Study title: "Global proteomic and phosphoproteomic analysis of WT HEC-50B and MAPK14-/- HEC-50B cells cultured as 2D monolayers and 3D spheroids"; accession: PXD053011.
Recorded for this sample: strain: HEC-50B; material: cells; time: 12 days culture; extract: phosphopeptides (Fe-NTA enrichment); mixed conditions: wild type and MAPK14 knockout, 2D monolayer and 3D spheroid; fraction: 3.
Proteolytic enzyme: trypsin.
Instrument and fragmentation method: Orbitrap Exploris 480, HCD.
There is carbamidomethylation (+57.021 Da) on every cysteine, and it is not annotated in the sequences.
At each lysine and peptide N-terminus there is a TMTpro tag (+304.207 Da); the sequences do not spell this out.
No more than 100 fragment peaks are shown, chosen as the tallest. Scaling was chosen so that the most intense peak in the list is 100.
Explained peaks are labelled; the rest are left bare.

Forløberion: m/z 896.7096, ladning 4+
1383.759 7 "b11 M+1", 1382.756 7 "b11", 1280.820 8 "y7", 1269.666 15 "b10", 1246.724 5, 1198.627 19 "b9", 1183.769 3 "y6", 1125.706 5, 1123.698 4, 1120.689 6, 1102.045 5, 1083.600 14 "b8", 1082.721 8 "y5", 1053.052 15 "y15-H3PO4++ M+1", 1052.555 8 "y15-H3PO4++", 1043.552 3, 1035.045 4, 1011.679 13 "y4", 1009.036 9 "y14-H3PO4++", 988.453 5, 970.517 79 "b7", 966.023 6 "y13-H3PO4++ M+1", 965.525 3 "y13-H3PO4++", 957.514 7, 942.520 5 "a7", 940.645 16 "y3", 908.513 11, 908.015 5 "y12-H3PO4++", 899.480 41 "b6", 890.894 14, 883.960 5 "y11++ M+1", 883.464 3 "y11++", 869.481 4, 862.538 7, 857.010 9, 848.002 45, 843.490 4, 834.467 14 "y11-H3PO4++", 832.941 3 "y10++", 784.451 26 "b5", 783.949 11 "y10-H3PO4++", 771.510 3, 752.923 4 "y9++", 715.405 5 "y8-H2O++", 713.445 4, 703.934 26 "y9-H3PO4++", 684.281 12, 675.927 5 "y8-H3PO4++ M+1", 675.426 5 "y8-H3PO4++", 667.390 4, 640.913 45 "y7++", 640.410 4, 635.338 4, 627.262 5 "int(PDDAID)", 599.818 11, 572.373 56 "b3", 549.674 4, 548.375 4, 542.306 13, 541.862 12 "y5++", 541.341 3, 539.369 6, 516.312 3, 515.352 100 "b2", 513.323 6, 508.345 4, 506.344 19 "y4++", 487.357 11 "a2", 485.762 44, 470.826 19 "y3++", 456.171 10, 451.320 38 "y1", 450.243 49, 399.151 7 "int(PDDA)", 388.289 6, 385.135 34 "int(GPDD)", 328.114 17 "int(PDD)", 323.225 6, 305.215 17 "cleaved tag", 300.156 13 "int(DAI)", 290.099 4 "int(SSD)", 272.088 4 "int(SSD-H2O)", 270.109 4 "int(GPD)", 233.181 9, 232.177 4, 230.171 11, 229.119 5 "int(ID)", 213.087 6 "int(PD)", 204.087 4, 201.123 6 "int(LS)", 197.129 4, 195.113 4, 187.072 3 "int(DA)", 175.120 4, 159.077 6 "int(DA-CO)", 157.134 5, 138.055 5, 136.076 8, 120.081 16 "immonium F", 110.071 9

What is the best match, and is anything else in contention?
PIGPDDAIDALSSDFTCGS[+79.9663]PTAAGKK
Chance of being right: 0.99

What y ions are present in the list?
y1, y3, y4, y5, y6, y7, y9, y10 and y11.

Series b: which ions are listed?
b2, b3, b5, b6, b7, b8, b9, b10 and b11.

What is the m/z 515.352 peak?
m/z 515.352: b2, the first 2 residues (PI), charge 1+.

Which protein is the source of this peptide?
Calpastatin (CAST, P20810), residues 225 to 250.